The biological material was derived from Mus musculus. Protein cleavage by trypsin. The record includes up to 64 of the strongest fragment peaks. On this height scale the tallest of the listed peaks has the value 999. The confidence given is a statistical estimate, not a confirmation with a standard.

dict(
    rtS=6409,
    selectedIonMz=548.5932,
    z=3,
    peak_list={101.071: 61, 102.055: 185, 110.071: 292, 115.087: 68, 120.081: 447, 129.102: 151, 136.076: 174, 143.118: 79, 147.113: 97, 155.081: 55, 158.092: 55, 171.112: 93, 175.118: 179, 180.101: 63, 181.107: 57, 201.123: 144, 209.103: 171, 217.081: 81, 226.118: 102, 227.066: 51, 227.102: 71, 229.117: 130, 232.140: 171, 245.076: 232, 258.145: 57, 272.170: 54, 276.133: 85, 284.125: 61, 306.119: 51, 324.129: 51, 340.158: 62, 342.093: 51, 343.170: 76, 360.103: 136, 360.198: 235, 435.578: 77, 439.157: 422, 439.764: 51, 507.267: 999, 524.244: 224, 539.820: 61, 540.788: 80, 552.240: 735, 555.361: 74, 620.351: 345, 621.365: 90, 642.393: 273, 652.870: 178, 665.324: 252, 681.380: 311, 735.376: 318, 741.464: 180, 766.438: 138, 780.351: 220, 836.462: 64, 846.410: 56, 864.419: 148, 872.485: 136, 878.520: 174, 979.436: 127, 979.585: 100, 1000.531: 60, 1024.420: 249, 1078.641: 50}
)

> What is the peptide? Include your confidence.
HADDILDEDIFQGR [99%]

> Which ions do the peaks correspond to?
imm Q: 101.071
imm E: 102.055
imm H: 110.071
imm F: 120.081
y1-NH3: 158.092
y1: 175.118
a2: 181.107
internal-DI-CO: 201.123
b2: 209.103
internal-DE-CO: 217.081
internal-DE-H2O: 227.066
internal-DI: 229.117
y2: 232.140
internal-DE: 245.076
internal-FQ: 276.133
b3-H2O: 306.119
b3: 324.129
internal-DED-H2O: 342.093
y3-NH3: 343.170
internal-DED: 360.103
y3: 360.198
b4: 439.157
y4: 507.267
a5: 524.244
b5: 552.240
y5: 620.351
b6: 665.324
y6: 735.376
b7: 780.351
y7-H2O: 846.410
y7: 864.419
b9: 1024.420
Probably mixed in: LGLGPEVTHVSGLLPR/3 at m/z 548.99, with b2 171.112, y2 272.170, y5 555.361, y6 642.393, y7 741.464, y8 878.520, y10 1078.641